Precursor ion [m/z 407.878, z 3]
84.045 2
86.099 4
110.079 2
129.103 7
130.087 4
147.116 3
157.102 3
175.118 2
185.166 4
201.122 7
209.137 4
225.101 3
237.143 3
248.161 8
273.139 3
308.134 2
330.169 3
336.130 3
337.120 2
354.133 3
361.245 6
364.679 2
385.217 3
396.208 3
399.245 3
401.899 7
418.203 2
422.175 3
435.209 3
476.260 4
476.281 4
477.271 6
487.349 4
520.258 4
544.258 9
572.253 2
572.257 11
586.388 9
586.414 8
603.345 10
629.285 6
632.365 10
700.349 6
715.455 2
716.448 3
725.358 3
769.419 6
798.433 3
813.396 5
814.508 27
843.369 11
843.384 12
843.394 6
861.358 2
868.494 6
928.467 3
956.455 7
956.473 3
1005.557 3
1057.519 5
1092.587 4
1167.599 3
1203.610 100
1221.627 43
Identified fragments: 84.045 [imm(E-H2O)] | 86.099 [imm(L/I)] | 129.103 [y1-H2O] | 130.087 [y1-NH3] | 147.116 [y1] | 248.161 [y2] | 330.169 [DIT internal] | 336.130 [b3-H2O] | 361.245 [y3] | 364.679 [b7-H2O^2] | 385.217 [y7^2] | 435.209 [b4-H2O] | 476.281 [y4] | 572.257 [b5-H2O] | 629.285 [b6-H2O] | 632.365 [y6] | 769.419 [y7] | 843.369 [b8-H2O] | 868.494 [y8] | 956.455 [b9-H2O] | 1005.557 [y9] | 1057.519 [b10-H2O] | 1092.587 [y10] | 1221.627 [p]
Best candidate: ESHVHGVDITK
How sure: firm, 99%
Next best: none
Modified residues: none | Chemical formula: C52H84N16O18 | Calculated monoisotopic mass: 1220.6149 Da | Cleavages seen: 9 of 10 | Protein's organism: Helicobacter pylori

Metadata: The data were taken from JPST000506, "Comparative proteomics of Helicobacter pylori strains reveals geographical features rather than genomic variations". Recorded for this sample: organism: Helicobacter pylori. Digestion enzyme: trypsin.